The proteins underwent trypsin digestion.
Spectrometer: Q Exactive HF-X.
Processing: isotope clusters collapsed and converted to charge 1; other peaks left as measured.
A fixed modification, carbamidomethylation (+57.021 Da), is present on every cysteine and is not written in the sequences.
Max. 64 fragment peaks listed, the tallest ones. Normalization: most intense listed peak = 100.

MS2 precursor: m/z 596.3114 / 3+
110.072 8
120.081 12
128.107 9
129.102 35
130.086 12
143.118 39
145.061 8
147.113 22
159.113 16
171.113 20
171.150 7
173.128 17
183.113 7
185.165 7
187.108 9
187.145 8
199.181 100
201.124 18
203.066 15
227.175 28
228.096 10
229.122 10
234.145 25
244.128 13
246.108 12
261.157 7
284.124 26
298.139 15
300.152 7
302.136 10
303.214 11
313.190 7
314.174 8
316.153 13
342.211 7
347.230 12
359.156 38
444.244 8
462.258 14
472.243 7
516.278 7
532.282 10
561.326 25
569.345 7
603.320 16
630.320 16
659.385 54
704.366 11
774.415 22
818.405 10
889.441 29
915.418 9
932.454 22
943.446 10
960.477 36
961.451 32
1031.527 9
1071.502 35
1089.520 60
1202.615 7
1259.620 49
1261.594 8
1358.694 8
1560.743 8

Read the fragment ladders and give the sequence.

For precursor m/z 596.3114 and charge 3+: neutral mass 1785.912 Da.

From a start of water plus a proton (19.018), the y ions read from the C-terminal end:
y1 147.113: +128.095 = K
y2 261.157: +114.044 = N
y? 659.385: +398.228 = a gap, not read here
y? 774.415: +115.030 = D
y? 889.441: +115.026 = D
y? 960.477: +71.036 = A
y? 1089.520: +129.043 = E
y? 1202.615: +113.095 = L/I
y? 1259.620: +57.005 = G
y? 1358.694: +99.074 = V
y? 1560.743: +202.049 = perhaps D + S (order unknown)
Last y ion to MH+: 226.18 = maybe L/I + L/I

Sequence with mass gaps: [226.18 Da][202.049 Da]VGLEADD[398.228 Da]NK. Leu and Ile weigh the same, so both are written L.

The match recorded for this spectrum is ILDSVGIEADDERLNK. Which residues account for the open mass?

The gap of 226.18 is IL, calculated 226.168.
The gap of 202.049 is DS, calculated 202.059.
The gap of 398.228 is ERL, calculated 398.228.
Its calculated mass is 1785.911 Da, and the precursor gives 1785.912.

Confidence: 0.99
Ions assigned:
147.113: y1
261.157: y2
659.385: y5
774.415: y6
889.441: y7
960.477: y8
1089.520: y9
1202.615: y10
1259.620: y11
630.320: y11^2+
1358.694: y12
1560.743: y14
227.175: b2
129.102: y1-H2O
130.086: y1-NH3
244.128: y2-NH3
943.446: y8-NH3
1071.502: y9-H2O
199.181: a2
143.118: internal-GI-CO
159.113: internal-SV-CO
171.113: internal-GI
187.108: internal-SV
203.066: internal-DS
284.124: internal-DSV-H2O
298.139: internal-LDS-H2O
302.136: internal-DSV
314.174: internal-IEA
316.153: internal-LDS
359.156: internal-DSVG